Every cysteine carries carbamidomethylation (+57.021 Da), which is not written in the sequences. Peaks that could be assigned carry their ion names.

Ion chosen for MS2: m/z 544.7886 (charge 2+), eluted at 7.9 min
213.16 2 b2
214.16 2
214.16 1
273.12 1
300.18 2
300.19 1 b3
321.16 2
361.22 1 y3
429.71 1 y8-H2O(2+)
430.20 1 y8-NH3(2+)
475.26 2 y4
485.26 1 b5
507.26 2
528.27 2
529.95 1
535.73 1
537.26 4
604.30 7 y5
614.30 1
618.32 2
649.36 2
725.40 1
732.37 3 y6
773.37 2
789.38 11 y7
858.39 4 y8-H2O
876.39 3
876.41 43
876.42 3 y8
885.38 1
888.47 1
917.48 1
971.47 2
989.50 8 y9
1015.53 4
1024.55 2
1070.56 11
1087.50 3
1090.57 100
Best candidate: VLSGQENSVR
Assignment confidence: confident
Modifications: none | Theoretical neutral mass: 1087.5622 Da | Bonds covered: 7 of 9 | Protein match: Transcription termination/antitermination protein NusG (nusG, B2UQY7) | Protein positions: 16-25 | Species: Akkermansia muciniphila | Neutral mass: 1087.563 Da | Termini: one end was not made by the enzyme | Order taken from the database: S8-R10

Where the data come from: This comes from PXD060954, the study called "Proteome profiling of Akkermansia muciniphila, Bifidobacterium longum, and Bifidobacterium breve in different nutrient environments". The sample derives from Akkermansia muciniphila ATCC BAA-835. The sample: strain: ATCC BAA-835; treatment: monoculture; medium: BHI base medium; material: cell pellet; time: 24 h. Digestion protease: trypsin. MS instrument: timsTOF Pro.